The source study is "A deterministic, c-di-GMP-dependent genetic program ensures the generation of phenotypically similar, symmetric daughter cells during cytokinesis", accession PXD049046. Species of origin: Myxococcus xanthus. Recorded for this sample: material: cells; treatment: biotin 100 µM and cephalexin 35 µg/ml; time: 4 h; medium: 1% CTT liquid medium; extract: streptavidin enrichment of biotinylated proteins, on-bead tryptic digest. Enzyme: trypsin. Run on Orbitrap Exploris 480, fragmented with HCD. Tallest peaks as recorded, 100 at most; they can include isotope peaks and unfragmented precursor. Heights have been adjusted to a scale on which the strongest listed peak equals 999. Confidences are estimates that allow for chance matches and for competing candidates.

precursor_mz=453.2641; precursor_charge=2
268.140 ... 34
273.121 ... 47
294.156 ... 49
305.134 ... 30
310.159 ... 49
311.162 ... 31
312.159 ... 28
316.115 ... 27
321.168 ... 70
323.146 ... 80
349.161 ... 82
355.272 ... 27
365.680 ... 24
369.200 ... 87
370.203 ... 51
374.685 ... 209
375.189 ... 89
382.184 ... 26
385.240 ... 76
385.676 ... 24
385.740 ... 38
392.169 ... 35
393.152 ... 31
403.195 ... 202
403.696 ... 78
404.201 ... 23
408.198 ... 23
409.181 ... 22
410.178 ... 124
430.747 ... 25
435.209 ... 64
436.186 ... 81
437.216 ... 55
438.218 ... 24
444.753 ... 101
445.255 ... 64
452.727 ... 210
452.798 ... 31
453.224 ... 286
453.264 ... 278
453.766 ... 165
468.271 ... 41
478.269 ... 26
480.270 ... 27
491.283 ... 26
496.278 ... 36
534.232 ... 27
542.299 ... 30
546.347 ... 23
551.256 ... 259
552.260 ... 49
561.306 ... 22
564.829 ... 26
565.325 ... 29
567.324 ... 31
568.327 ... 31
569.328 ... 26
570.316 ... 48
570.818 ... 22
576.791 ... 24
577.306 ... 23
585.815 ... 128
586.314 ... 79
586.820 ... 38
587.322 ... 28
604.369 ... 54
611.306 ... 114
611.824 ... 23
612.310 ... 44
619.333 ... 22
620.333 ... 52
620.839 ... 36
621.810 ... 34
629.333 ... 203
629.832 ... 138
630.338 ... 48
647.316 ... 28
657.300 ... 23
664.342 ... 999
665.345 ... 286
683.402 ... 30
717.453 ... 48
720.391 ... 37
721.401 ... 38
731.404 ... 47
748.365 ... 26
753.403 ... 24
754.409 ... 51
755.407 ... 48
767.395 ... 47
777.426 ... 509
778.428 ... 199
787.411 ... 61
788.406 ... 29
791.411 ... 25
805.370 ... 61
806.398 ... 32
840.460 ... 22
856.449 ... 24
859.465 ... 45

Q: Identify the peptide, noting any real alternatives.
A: KIINFDR [near certain, 98%]

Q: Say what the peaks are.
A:
| m/z | ion |
|---|---|
| 437.216 | y3 |
| 551.256 | y4 |
| 664.342 | y5 |
| 777.426 | y6 |
| 355.272 | b3 |
| 731.404 | b6 |
| 273.121 | y2-NH3 |
| 534.232 | y4-NH3 |
| 647.316 | y5-NH3 |
| 444.753 | precursor-NH3++ |
| 453.264 | precursor++ |
| 438.218 | y3 13C |
| 445.255 | precursor-NH3++ 13C |
| 453.766 | precursor++ 13C |
| 552.260 | y4 13C |
| 665.345 | y5 13C |
| 778.428 | y6 13C |

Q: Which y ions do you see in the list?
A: y3, y4, y5 and y6.

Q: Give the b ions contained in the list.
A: b3 and b6.

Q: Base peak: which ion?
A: m/z 664.342 corresponds to y5, i.e. the last 5 residues (INFDR), charge 1+.

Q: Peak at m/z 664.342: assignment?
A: The ion at m/z 664.342 is y5, corresponding to the last 5 residues (INFDR), charge 1+.